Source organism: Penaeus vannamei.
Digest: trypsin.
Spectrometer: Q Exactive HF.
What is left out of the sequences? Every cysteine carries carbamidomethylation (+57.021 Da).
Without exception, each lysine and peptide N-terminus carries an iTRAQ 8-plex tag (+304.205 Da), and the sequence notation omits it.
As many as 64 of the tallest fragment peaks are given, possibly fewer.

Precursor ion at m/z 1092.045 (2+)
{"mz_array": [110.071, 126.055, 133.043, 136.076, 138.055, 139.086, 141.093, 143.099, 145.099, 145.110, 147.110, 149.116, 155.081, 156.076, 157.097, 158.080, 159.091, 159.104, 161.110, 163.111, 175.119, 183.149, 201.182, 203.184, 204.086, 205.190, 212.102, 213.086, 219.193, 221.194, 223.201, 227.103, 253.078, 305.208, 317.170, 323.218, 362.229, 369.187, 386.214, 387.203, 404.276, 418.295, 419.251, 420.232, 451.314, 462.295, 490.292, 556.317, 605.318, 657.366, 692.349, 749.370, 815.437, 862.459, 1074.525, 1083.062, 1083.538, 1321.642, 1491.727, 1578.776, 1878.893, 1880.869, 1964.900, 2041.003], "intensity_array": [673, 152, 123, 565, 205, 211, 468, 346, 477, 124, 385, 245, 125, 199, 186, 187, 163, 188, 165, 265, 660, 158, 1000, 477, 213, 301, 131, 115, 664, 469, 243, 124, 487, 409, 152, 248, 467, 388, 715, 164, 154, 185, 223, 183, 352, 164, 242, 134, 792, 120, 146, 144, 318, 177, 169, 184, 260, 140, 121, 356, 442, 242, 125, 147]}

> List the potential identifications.
GGADSGLTEFESATGIPNR
Probability: 99%
Alternatives: none

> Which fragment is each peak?
y1 175.12
y3 386.21
y5 556.32
y6 657.37
y8 815.44
y12 1321.64
y14 1491.73
y15 1578.78
b1 362.23
b2 419.25
b3 490.29
b4 605.32
b5 692.35
b6 749.37
b7 862.46
y3-NH3 369.19
b9-H2O 1074.53
a3 462.30
precursor-NH3++ 1083.54

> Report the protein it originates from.
Hemocyanin subunit L2 (C7M84_018733, A0A423SGU8), residues 212 to 230 (not unique: other genes encoding it, 11).

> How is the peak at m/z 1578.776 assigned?
m/z 1578.776 is due to y15, that is, the last 15 residues (SGLTEFESATGIPNR), charge 1+.